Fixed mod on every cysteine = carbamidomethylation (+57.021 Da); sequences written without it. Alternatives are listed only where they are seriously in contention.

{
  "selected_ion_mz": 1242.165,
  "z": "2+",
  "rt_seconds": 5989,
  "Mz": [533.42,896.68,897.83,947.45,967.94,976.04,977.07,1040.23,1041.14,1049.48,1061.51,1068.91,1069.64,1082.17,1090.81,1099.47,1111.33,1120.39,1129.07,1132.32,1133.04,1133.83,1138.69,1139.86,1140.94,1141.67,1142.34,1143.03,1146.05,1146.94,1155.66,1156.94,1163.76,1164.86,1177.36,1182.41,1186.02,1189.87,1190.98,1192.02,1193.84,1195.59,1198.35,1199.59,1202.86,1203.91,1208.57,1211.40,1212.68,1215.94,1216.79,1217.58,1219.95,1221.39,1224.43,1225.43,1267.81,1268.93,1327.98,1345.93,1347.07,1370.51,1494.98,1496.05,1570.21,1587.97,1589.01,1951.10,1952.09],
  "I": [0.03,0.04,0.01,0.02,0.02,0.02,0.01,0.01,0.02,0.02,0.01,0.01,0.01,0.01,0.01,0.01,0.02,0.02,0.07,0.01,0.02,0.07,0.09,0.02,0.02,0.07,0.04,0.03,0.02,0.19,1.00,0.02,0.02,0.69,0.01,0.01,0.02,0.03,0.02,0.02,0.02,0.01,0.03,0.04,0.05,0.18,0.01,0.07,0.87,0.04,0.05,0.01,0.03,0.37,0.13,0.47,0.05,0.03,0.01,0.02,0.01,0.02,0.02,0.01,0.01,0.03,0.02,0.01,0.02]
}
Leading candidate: RANLLQAEIEELRATLEQTER [90%]
Molecular formula: C104H179N33O37
Monoisotopic mass: 2482.3140 Da
Matched intensity: 10%
Cleavages seen: 4 of 20
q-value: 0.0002
Precursor neutral mass: 2482.315 Da
Order not shown by the fragments: R1-E8, I9-E10, L12-E17, Q18-R21
Peaks accounted for: 533.42 is y4, 1216.79 is y10, 1587.97 is y13, 896.68 is b8, 1138.69 is b10, 1267.81 is b11, 1146.94 is b20-NH3 2+, 897.83 is b8 isotope, 1139.86 is b10 isotope, 1268.93 is b11 isotope, 1589.01 is y13 isotope

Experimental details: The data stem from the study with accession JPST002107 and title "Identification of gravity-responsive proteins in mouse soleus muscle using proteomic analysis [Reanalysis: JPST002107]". Derived from Mus musculus. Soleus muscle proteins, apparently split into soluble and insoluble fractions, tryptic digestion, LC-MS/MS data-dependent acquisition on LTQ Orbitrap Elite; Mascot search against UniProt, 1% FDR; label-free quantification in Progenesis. The digesting enzyme was trypsin. Which instrument and fragmentation? LTQ Orbitrap Elite and CID. Fragment m/z values are accurate only to about 0.5.